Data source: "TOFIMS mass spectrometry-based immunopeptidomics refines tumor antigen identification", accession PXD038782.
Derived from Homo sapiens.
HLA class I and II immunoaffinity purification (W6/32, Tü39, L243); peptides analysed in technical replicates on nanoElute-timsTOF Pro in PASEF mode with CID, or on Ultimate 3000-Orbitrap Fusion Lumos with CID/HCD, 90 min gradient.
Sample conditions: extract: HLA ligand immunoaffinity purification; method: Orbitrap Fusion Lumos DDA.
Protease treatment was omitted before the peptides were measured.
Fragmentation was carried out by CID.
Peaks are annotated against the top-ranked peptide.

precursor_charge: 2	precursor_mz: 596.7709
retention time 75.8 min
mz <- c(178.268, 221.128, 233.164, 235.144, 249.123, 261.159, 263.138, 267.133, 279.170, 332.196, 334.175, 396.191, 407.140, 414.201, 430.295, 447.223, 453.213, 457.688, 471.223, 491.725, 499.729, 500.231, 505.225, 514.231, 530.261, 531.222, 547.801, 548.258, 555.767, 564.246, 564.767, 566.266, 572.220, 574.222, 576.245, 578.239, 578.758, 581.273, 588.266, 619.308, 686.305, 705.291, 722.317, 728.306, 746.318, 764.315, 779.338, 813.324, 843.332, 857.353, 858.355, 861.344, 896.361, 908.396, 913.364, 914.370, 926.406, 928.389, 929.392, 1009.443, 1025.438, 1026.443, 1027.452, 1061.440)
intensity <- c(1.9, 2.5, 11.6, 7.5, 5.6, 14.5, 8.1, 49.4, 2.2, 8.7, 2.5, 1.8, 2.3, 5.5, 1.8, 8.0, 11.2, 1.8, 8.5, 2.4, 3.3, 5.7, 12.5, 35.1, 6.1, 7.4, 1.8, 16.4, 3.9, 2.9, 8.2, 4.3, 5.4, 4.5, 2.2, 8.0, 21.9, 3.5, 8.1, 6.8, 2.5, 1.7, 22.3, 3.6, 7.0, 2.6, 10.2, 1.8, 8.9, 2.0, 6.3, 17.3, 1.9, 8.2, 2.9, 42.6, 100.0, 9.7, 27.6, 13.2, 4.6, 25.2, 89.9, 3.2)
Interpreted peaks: y2 at 267.133 | y3 at 414.201 | y4 at 471.223 | y6 at 746.318 | y7 at 861.344 | b2 at 261.159 | b3 at 332.196 | b4 at 447.223 | b6 at 722.317 | b7 at 779.338 | b8 at 926.406 | b9 at 1027.452 | y2-H2O at 249.123 | y3-H2O at 396.191 | y4-H2O at 453.213 | y5-H2O at 581.273 | y6-H2O at 728.306 | y7-H2O at 843.332 | y8-H2O at 914.370 | y9-H2O at 1061.440 | b5-CH4SO at 530.261 | b5-H2O at 576.245 | b6-NH3 at 705.291 | b8-H2O at 908.396 | b9-H2O at 1009.443 | a2 at 233.164 | prec-CH4SO²⁺ at 564.767
Peptide matches:
- IFADM[Oxidation]QGFTF | 99%
Mods: oxidation on M5 | Calculated mass: 1191.5270 Da | Precursor mass error: +0.2 ppm | Matched intensity: 64% | Bond coverage: 7 of 9 | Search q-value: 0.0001